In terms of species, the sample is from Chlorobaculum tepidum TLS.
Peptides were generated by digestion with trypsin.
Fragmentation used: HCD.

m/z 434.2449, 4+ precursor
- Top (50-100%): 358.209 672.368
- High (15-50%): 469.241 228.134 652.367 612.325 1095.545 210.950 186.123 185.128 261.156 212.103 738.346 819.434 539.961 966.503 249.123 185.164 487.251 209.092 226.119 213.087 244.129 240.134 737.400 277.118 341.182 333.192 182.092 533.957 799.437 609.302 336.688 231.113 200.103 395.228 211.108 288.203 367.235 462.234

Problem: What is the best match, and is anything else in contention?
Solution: VQALVKEFFGKEPNK, firm

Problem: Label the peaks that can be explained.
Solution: 358.209 y3 | 672.368 y6 | 469.241 y4-H2O | 228.134 b2 | 612.325 y10++ | 1095.545 y9 | 186.123 int(GK) | 185.128 int(AL) | 261.156 y2 | 212.103 int(PN) | 819.434 y7 | 966.503 y8 | 249.123 int(EF-CO) | 487.251 y4 | 244.129 y4++ | 277.118 int(EF) | 341.182 y3-NH3 | 333.192 int(FGK) | 336.688 y6++ | 200.103 int(QA) | 395.228 b4-NH3 | 211.108 b2-NH3 | 462.234 int(FGKE)

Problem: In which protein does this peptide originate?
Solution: Chaperone protein DnaK (dnaK, Q8KEP3), residues 342 to 356.

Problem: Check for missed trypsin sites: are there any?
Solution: n = 2; after K6 and K11.